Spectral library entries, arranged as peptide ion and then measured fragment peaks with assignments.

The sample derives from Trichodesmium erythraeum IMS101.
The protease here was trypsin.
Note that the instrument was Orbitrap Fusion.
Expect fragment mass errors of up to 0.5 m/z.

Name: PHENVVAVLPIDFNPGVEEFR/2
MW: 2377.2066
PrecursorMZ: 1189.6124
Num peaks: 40
235.1 100 b2
363.1 17
364.1 35 b3
409.1 23
442.2 20
452.1 17
478.2 36 b4
480.2 23
549.2 56 a5
550.3 17
560.3 31 b5-NH3
561.2 26
577.2 72 b5
578.2 25 b5 M+1
648.3 34 a6
676.3 26 b6
678.3 18
720.2 18
730.3 34 b7-NH3
747.3 55 b7
748.4 26 b7 M+1
833.3 29 y7
834.0 16
834.4 22
846.4 41 b8
848.4 20
861.5 16
959.5 21 b9
1094.5 72 y9
1095.4 67
1152.8 19
1234.3 16
1419.6 95 y12
1420.6 58 y12 M+1
1421.6 35
1532.7 36 y13
1534.7 20
1631.7 17 y14
1702.7 43 y15
1703.9 33 y15 M+1
Estimated probability: 99%